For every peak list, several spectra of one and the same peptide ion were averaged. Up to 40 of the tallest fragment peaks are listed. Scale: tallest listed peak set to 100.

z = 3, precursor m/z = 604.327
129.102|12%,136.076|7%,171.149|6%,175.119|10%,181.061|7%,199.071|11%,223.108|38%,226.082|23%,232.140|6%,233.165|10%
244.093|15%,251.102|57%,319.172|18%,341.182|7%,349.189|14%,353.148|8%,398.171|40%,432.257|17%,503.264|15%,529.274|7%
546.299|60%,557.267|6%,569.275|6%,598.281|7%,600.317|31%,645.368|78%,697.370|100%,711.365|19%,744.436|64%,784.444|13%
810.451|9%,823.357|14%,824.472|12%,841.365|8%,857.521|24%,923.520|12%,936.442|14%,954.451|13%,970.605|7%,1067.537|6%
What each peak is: y6 = 645.368; y7 = 744.436; y5 = 546.299; y8 = 857.521; b2-H2O = 226.082; int(PDKEQL) = 711.365; y3 = 319.172; y4 = 432.257; b2 = 244.093; b7-H2O = 823.357; b8-H2O = 936.442; y14²⁺ = 784.444; b8 = 954.451; y1 = 175.119; b7 = 841.365; y9 = 970.605; int(PDK) = 341.182; y5-NH3 = 529.274; int(PDKEQ) = 598.281; y2 = 232.140; b9 = 1067.537
Sequence: ENPDKEQLLVVNLSGR (99%)
Chemical formula: C77H131N23O27 | Monoisotopic mass: 1809.9585 Da | Bond coverage: 10 of 15 | Protein match: Tryptophan synthase beta chain (trpB, P0A879) | Location: 364-379 | Taxon: Escherichia coli

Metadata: Derived from Escherichia coli. Frag. method: HCD.